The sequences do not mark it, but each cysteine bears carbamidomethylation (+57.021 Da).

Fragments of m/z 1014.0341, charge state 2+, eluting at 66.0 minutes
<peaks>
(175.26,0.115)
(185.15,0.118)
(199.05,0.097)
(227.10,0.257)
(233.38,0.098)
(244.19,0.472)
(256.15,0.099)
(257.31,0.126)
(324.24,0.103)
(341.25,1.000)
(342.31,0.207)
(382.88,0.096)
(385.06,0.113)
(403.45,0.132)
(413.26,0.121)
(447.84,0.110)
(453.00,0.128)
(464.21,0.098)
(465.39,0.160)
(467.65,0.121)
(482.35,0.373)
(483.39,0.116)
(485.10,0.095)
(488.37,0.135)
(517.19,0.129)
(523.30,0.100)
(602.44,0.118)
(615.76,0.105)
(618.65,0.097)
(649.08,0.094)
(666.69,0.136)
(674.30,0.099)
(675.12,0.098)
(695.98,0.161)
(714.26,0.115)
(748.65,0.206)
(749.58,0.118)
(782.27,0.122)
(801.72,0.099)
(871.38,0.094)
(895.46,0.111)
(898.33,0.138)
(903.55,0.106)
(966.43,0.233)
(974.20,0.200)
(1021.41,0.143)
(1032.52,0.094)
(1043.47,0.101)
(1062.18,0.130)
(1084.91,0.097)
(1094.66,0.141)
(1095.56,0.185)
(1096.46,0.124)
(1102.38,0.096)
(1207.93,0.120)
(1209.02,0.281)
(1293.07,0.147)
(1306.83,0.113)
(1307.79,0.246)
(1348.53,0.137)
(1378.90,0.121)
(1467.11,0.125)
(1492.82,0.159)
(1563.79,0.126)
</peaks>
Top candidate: ANDYANAVLQ(+0.98)ALSNVPPLR 95%
Chemical formula: C89H143N25O29; Monoisotopic mass: 2026.0484 Da; Intensity explained: 23%; Backbone bonds with an ion: 9 of 18; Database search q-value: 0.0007; From protein: Ubiquitin carboxyl-terminal hydrolase 39 (USP39, Q53GS9); Location: 232-250; Protein's organism: Homo sapiens; Stretches of unproven order: A1-Y4, V8-L9, L12-V15, P16-L18
Identified fragments:
<peaks>
(175.26,0.115) y1
(185.15,0.118) ?
(199.05,0.097) ?
(227.10,0.257) ?
(233.38,0.098) ?
(244.19,0.472) ?
(256.15,0.099) ?
(257.31,0.126) ?
(324.24,0.103) ?
(341.25,1.000) ?
(342.31,0.207) ?
(382.88,0.096) ?
(385.06,0.113) ?
(403.45,0.132) ?
(413.26,0.121) ?
(447.84,0.110) ?
(453.00,0.128) ?
(464.21,0.098) b4
(465.39,0.160) ?
(467.65,0.121) ?
(482.35,0.373) y4
(483.39,0.116) y4 13C
(485.10,0.095) ?
(488.37,0.135) ?
(517.19,0.129) b5-H2O
(523.30,0.100) ?
(602.44,0.118) ?
(615.76,0.105) ?
(618.65,0.097) ?
(649.08,0.094) ?
(666.69,0.136) ?
(674.30,0.099) ?
(675.12,0.098) ?
(695.98,0.161) ?
(714.26,0.115) ?
(748.65,0.206) ?
(749.58,0.118) ?
(782.27,0.122) ?
(801.72,0.099) ?
(871.38,0.094) ?
(895.46,0.111) y8
(898.33,0.138) ?
(903.55,0.106) ?
(966.43,0.233) y9
(974.20,0.200) ?
(1021.41,0.143) ?
(1032.52,0.094) ?
(1043.47,0.101) b10-H2O
(1062.18,0.130) ?
(1084.91,0.097) ?
(1094.66,0.141) ?
(1095.56,0.185) y10
(1096.46,0.124) y10 13C
(1102.38,0.096) ?
(1207.93,0.120) ?
(1209.02,0.281) ?
(1293.07,0.147) ?
(1306.83,0.113) ?
(1307.79,0.246) y12
(1348.53,0.137) ?
(1378.90,0.121) y13
(1467.11,0.125) ?
(1492.82,0.159) y14
(1563.79,0.126) y15
</peaks>

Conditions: The study covers Homo sapiens and Human coronavirus OC43. Conditions of this sample: strain: HEK293; material: cells. Proteolytic enzyme: trypsin. The instrument was Orbitrap Fusion Lumos, and the fragmentation method was HCD. MS2 resolution: low (0.5 m/z tolerance).